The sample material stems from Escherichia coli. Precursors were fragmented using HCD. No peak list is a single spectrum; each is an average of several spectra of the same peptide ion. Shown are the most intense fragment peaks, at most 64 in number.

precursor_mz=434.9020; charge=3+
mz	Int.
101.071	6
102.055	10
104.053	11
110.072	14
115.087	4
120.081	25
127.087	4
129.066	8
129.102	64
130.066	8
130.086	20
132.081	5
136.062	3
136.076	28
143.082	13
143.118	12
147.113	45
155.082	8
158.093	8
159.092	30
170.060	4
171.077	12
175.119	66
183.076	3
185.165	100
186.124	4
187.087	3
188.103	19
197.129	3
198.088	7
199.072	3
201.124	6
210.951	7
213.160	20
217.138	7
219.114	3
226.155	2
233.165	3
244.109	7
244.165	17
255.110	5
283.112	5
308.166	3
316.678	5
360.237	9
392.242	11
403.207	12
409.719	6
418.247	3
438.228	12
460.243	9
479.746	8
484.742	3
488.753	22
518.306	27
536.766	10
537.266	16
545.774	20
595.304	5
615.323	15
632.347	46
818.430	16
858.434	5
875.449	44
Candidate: LVNTGWNGTGKR [high, 99%]
Mods: none | Formula: C56H91N19O17 | Theoretical neutral mass: 1301.6840 Da | Bond coverage: 9 of 11 | Stretches of unproven order: G8-T9, G10-K11
Explained peaks: 185.165 (a_2); 175.119 (y_1); 632.347 (y_6); 875.449 (y_8); 159.092 (W immonium); 518.306 (y_5); 488.753 (y_9++); 213.160 (b_2); 545.774 (y_10++); 818.430 (y_7); 537.266 (y_10-NH3++); 615.323 (y_6-NH3); 438.228 (y_8++); 536.766 (y_10-H2O++); 360.237 (y_3); 479.746 (y_9-H2O++); 158.093 (y_1-NH3); 244.109 (internal-GW); 409.719 (y_7++); 316.678 (y_6++); 595.304 (y_11++); 186.124 (internal-GK); 308.166 (y_6-NH3++)